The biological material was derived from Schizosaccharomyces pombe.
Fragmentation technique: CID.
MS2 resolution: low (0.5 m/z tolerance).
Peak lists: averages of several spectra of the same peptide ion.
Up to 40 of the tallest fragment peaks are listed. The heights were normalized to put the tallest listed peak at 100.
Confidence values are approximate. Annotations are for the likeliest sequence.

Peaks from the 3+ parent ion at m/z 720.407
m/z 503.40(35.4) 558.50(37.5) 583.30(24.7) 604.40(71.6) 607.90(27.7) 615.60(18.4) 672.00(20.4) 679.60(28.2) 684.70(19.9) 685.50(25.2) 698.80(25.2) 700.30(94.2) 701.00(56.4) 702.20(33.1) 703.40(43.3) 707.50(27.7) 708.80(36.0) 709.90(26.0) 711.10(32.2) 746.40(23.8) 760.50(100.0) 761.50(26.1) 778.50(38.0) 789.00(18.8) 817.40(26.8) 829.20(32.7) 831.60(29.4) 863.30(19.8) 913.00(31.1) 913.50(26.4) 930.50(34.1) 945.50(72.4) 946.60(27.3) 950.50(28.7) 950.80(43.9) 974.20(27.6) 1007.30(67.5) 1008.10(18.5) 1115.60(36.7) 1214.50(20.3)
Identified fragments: 503.40 y5, 604.40 y6, 703.40 y7, 760.50 y8, 831.60 y9, 945.50 y10, 615.60 y13++, 672.00 y14++, 707.50 y15++, 789.00 y16++, 974.20 y19++, 583.30 b5, 746.40 b6, 817.40 b7, 930.50 b8, 607.90 b11++, 700.30 b13++, 778.50 b15++, 829.20 b16++, 950.80 b19++, 1007.30 b20++, 685.50 y7-H2O, 913.00 b18-H2O++, 558.50 y12++ or b10++, 1115.60 y12 or b10, 761.50 y8 13C, 946.60 y10 13C
Proposed sequence: LVQIEYALNAVNAGVTSVGIK
Probability correct: 99%
Bond coverage: 13 of 20 | Protein's organism: Schizosaccharomyces pombe | Stretches of unproven order: L1-V2, Q3-E5, N9-V11, S17-G19